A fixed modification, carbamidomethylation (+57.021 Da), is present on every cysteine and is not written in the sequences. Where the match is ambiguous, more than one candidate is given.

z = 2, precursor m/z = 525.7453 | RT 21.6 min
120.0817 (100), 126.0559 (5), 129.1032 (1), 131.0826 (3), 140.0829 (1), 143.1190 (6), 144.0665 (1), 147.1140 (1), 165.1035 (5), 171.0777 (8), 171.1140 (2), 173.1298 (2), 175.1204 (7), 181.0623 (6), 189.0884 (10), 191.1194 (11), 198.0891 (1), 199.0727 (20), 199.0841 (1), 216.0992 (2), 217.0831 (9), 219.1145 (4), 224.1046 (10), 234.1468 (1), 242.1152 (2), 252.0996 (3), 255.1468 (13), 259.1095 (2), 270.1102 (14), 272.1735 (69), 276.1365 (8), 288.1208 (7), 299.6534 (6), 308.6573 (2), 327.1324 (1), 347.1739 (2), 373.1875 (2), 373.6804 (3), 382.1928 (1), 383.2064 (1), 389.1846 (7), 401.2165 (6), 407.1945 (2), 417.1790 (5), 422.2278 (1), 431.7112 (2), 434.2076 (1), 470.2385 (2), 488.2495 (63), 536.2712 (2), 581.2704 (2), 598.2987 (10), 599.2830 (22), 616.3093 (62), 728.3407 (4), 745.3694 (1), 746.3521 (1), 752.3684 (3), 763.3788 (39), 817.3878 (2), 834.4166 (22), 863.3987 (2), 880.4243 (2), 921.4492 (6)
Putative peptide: ESAFQSEPR
Reliability: secure
Monoisotopic mass: 1049.4778 Da
Intensity explained: 86%
Order taken from the database: none
Peak identities: immonium F = 120.0817, y1+ = 175.1204, a2+ = 189.0884, int AF-CO = 191.1194, int QS-H2O = 198.0891, b2-H2O+ = 199.0727, int QS = 216.0992, b2+ = 217.0831, int AF = 219.1145, y2-NH3+ = 255.1468, b3-H2O+ = 270.1102, y2+ = 272.1735, int FQ = 276.1365, b3+ = 288.1208, y5-H2O++ = 299.6534, y5++ = 308.6573, int AFQ = 347.1739, y6-H2O++ = 373.1875, y6-NH3++ = 373.6804, y6++ = 382.1928, y3-H2O+ = 383.2064, y3+ = 401.2165, b4-H2O+ = 417.1790, int SAFQ = 434.2076, y4-H2O+ = 470.2385, y4+ = 488.2495, y5-H2O+ = 598.2987, y5-NH3+ = 599.2830, y5+ = 616.3093, y6-H2O+ = 745.3694, y6-NH3+ = 746.3521, y6+ = 763.3788, y7-NH3+ = 817.3878, y7+ = 834.4166, y8+ = 921.4492

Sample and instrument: Protease for the digest: trypsin. Which instrument and fragmentation? Orbitrap Exploris 480 and HCD.